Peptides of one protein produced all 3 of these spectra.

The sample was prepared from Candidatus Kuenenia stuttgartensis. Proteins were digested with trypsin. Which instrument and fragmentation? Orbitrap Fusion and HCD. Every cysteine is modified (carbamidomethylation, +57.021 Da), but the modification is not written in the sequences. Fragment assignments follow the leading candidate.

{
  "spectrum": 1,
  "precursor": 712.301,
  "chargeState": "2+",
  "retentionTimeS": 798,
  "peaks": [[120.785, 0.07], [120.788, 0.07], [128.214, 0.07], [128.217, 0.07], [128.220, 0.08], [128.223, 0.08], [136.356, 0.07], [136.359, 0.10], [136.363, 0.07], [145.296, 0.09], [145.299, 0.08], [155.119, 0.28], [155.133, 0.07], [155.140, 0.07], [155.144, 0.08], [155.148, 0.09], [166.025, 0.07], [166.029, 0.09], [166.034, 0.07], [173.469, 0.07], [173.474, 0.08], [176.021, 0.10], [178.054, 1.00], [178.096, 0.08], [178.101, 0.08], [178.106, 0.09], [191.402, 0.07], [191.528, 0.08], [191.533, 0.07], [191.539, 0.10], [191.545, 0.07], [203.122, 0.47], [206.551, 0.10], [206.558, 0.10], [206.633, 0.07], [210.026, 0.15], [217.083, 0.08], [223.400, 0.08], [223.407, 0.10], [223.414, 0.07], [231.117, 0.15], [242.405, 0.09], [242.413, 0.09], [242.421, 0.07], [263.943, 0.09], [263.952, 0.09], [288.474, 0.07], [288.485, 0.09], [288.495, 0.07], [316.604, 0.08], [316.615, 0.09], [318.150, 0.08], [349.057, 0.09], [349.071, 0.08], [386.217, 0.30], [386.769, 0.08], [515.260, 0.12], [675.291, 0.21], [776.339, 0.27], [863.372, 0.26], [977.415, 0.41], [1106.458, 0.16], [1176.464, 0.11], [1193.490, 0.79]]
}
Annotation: 203.122 a2, 231.117 b2, 318.150 b3, 386.217 y3, 515.260 y4, 675.291 y5, 776.339 y6, 863.372 y7, 977.415 y8, 1106.458 y9, 1176.464 y10-NH3, 1193.490 y10
Assignment: VMSENSTCEPNR
Assignment confidence: 99%
Not ruled out: none in contention

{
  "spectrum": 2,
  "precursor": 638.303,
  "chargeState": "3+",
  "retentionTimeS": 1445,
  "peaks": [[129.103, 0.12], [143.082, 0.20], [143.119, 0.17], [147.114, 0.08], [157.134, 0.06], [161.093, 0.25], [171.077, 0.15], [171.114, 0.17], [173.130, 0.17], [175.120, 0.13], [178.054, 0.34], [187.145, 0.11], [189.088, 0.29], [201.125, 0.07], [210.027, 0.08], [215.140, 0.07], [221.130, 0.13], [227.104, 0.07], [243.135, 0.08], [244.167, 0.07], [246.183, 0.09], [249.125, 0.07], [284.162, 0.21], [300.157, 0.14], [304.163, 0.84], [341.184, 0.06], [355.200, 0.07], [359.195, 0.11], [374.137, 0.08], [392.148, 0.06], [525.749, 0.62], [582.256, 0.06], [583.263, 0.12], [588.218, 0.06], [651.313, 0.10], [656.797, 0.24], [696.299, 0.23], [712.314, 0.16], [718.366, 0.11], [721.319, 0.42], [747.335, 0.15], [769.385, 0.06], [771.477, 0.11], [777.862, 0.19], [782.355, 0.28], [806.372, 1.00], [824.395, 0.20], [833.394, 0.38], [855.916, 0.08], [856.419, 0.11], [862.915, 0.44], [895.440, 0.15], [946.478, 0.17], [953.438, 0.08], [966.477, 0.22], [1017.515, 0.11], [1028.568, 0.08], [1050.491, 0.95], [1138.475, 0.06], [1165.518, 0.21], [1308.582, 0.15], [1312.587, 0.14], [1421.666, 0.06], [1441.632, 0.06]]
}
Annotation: 143.119 int LG-CO, 161.093 a2, 171.077 b2-H2O, 171.114 int LG, 175.120 y1, 187.145 int TL-CO, 189.088 b2, 215.140 int TL, 227.104 int PE, 243.135 int IE, 284.162 b3-H2O, 300.157 int GIE, 304.163 y2, 341.184 b4-H2O, 355.200 int PEK, 359.195 b4, 374.137 int EFD-H2O, 392.148 int EFD, 525.749 y8 2+, 582.256 y4, 583.263 y9 2+, 656.797 y10 2+, 696.299 y5, 712.314 y11-H2O 2+, 721.319 y11 2+, 747.335 int PEKNYD, 777.862 y12 2+, 806.372 y13 2+, 824.395 y6, 862.915 y14 2+, 953.438 y7, 1050.491 y8, 1165.518 y9, 1312.587 y10, 1441.632 y11
Assignment: STLGIEFDPEKNYDER
Assignment confidence: 99%
Not ruled out: none in contention

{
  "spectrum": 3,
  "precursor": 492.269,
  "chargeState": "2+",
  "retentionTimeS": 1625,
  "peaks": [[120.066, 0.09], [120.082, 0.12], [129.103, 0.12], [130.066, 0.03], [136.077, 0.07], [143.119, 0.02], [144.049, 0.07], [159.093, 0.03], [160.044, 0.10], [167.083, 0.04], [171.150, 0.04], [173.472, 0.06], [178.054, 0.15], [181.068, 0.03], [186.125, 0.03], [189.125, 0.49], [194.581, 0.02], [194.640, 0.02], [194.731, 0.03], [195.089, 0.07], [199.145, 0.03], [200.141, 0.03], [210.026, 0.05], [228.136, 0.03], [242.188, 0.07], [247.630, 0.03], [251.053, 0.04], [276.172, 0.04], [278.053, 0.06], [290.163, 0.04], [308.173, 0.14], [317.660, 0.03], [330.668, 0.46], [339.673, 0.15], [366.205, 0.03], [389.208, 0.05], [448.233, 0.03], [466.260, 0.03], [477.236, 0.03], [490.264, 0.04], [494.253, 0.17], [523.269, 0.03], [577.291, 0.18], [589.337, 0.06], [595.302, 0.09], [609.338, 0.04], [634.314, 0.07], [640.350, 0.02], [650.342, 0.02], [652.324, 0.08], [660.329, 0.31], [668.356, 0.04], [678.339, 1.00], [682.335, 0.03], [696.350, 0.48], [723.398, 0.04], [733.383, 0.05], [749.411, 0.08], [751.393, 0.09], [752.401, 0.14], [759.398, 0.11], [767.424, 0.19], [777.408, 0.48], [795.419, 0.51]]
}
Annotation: 159.093 immonium W, 171.150 int VV-CO, 189.125 y2, 195.089 b2, 199.145 int VV, 247.630 b4 2+, 290.163 b3-H2O, 308.173 b3, 339.673 b6-H2O 2+, 389.208 b7-H2O 2+, 466.260 a4, 494.253 b4, 577.291 b5-H2O, 595.302 b5, 668.356 a6, 678.339 b6-H2O, 696.350 b6, 767.424 a7, 777.408 b7-H2O, 795.419 b7
Assignment: HGLWTTVVA
Assignment confidence: 99%
Not ruled out: none in contention

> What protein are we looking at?
Pyruvoyl-dependent arginine decarboxylase AaxB (speA, Q1PZS9, Kuenenia stuttgartiensis).

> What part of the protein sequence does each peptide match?
VMSENSTCEPNR (119-130), STLGIEFDPEKNYDER (176-191), HGLWTTVVA (216-224).

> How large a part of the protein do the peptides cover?
Of the 230 residues in the protein, the peptides cover 37, or 16%.